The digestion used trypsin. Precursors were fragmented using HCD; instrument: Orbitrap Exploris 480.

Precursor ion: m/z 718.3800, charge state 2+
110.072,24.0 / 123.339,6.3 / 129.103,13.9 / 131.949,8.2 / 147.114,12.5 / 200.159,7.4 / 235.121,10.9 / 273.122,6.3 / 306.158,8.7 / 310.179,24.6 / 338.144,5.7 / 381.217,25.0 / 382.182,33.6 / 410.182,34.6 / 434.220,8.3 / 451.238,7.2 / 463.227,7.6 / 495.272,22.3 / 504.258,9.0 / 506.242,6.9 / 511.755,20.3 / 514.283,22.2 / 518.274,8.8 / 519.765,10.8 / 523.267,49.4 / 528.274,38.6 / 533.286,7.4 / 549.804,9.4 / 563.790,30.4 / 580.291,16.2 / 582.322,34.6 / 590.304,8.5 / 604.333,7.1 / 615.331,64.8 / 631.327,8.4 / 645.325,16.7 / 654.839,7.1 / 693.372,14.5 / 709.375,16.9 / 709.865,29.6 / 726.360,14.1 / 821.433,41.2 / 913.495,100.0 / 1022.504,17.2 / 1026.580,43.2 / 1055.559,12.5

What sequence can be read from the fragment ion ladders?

Precursor m/z 718.3800 at 2+ works out to 1434.745 Da neutral mass.

y ladder, read from the C-terminal end, beginning with water plus a proton (19.018):
y1 147.114: +128.096 = K
y2 310.179: +163.065 = Y
y3 381.217: +71.038 = A
y4 518.274: +137.057 = H
y5 615.331: +97.057 = P
y? 913.495: +298.164 = a gap (residues unknown)
y? 1026.580: +113.085 = L/I
Step from the final y ion to the whole peptide (MH+): 409.17 = a gap (residues unknown)

b ions read from the N-terminal end; the starting point is a proton (1.007):
b? 273.122: +272.115 = a gap (residues unknown)
b? 410.182: +137.060 = H
b? 523.267: +113.085 = L/I
b? 580.291: +57.024 = G
b? 693.372: +113.081 = L/I
b? 821.433: +128.061 = Q
b? 1055.559: +234.126 = perhaps H + P (order unknown)
MH+ less water exceeds the last b ion by 362.18, corresponding to a gap (residues unknown)

Result: [gap 272.115]HLGLQPHAYK, incomplete where a mass is shown. L is written for L/I.

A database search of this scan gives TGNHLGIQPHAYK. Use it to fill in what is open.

- TGN: calculated 272.112, observed 272.115
The peptide's calculated mass is 1434.737 Da.

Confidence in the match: near certain
Ion assignments:
- imm H, 110.07
- y1-H2O, 129.10
- y1, 147.11
- int. PH, 235.12
- b3, 273.12
- int. PHA, 306.16
- y2, 310.18
- y3, 381.22
- b4, 410.18
- int. QPHA, 434.22
- b9-NH3++, 451.24
- a5, 495.27
- b5-NH3, 506.24
- y4, 518.27
- b10-NH3++, 519.77
- b5, 523.27
- b10++, 528.27
- b11++, 563.79
- b6, 580.29
- y10++, 582.32
- y5, 615.33
- b12++, 645.33
- b7, 693.37
- prec-H2O++, 709.38
- prec-NH3++, 709.87
- y6-NH3, 726.36
- b8, 821.43
- y8, 913.50
- y9, 1026.58
- b10, 1055.56